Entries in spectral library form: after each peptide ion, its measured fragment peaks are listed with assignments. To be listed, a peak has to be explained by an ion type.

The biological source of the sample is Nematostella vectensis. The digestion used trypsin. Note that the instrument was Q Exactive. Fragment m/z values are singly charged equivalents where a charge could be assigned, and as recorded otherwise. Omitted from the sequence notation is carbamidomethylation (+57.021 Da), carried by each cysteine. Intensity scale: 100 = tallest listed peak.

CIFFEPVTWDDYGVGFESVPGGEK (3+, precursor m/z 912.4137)
mz[212.1032] = 2 internal PGG
mz[246.1276] = 18 a2
mz[274.1223] = 11 b2
mz[341.1454] = 7 internal PGGE
mz[341.1800] = 4 internal SVPG
mz[390.1974] = 5 y4
mz[403.1617] = 8 internal TWD
mz[421.1902] = 10 b3
mz[469.2412] = 7 y5-H2O
mz[487.2513] = 100 y5
mz[568.2553] = 2 b4
mz[586.3205] = 6 y6
mz[599.2831] = 3 internal PVTWD
mz[669.3082] = 3 a5
mz[673.3514] = 12 y7
mz[697.3025] = 15 b5
mz[714.3116] = 5 internal PVTWDD
mz[802.3950] = 11 y8
mz[893.4286] = 9 b7
mz[949.4611] = 7 y9
mz[1006.4828] = 42 y10
mz[1105.5570] = 5 y11
mz[1162.5697] = 7 y12
mz[1180.5466] = 5 b9
Confidence: high, 99%

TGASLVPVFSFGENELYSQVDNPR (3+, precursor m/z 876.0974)
mz[136.0758] = 84 imm Y
mz[159.0768] = 17 b2
mz[175.1190] = 45 y1
mz[272.1725] = 41 y2
mz[386.2123] = 51 y3
mz[412.2188] = 68 b5-H2O
mz[430.2316] = 26 b5
mz[501.2411] = 26 y4
mz[511.2899] = 27 b6-H2O
mz[529.2908] = 26 b6
mz[600.3090] = 32 y5
mz[815.4009] = 100 y7
mz[978.4589] = 76 y8
mz[1091.5533] = 20 y9
mz[1292.6732] = 29 b13
Confidence: high, 99%

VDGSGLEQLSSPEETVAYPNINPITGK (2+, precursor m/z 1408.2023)
mz[204.1332] = 2 y2
mz[305.1814] = 8 y3
mz[325.1864] = 3 internal PNI
mz[356.1474] = 1 internal PEE
mz[439.2304] = 3 internal PNIN
mz[501.2684] = 1 a6
mz[515.3184] = 29 y5
mz[529.2609] = 1 b6
mz[627.3016] = 1 internal PEETVA
mz[629.3615] = 18 y6
mz[640.2938] = 1 b7-H2O
mz[658.3064] = 3 b7
mz[742.4459] = 3 y7
mz[768.3520] = 4 b8-H2O
mz[786.3604] = 8 b8
mz[856.4922] = 1 y8
mz[863.4290] = 2 y16-NH3++
mz[881.4377] = 4 b9-H2O
mz[882.4276] = 1 b9-NH3
mz[899.4433] = 11 b9
mz[936.5103] = 4 y9-NH3
mz[953.5402] = 100 y9
mz[968.4709] = 8 b10-H2O
mz[986.4706] = 4 b10
mz[1055.4916] = 10 b11-H2O
mz[1073.5090] = 6 b11
mz[1099.5813] = 1 y10-NH3
mz[1116.6003] = 31 y10
mz[1170.6078] = 1 y11-NH3
mz[1187.6450] = 24 y11
mz[1286.7091] = 5 y12
mz[1387.7705] = 7 y13
mz[1399.2179] = 1 p-H2O++
mz[1399.7013] = 3 p-NH3++
mz[1428.6591] = 1 b14
mz[1516.8037] = 6 y14
mz[1699.8206] = 2 b17
mz[1725.8708] = 1 y16-NH3
mz[1742.8920] = 54 y16
mz[1829.9188] = 21 y17
mz[1844.8529] = 3 b18-H2O
mz[1862.8656] = 4 b18
mz[1916.9559] = 24 y18
mz[2030.0500] = 6 y19
mz[2141.0796] = 1 y20-NH3
Confidence: high, 99%